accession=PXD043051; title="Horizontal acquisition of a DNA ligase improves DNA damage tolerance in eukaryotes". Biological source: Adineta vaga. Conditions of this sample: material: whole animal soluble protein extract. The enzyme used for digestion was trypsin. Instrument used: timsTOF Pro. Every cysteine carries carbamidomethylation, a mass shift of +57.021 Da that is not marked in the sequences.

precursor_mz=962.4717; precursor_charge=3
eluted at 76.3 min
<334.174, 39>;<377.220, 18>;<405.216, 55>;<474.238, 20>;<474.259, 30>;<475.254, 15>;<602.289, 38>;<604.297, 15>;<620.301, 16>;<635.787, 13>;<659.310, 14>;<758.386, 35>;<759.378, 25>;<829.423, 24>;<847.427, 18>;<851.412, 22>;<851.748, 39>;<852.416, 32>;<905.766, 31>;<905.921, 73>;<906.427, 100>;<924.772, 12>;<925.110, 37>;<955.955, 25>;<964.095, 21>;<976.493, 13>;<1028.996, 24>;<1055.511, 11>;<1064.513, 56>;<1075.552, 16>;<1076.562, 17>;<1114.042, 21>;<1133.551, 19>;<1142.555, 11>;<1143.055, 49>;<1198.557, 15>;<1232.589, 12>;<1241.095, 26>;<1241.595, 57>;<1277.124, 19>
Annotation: 334.17: b3 | 377.22: a4 | 405.22: b4 | 474.24: b5 | 474.26: y4 | 602.29: b6 | 635.79: y11++ | 659.31: b7 | 758.39: b8 | 829.42: b9 | 847.43: y7 | 851.41: y24+++ | 851.75: y24+++ 13C | 905.77: y25+++ | 905.92: y16++ | 906.43: y16++ 13C | 924.77: y26+++ | 925.11: y26+++ 13C | 976.49: b10 | 1029.00: y18++ | 1055.51: y19-H2O++ | 1064.51: y19++ | 1075.55: b11 | 1076.56: b11 13C | 1114.04: y20++ | 1133.55: b22-NH3++ | 1142.56: y21++ | 1232.59: y23-NH3++ | 1241.10: y23++ | 1241.60: y23++ 13C
Match: IGYAS[Dehydrated]QGVAFVPISGWHGDNMIEPTEK
Estimated probability: 0.35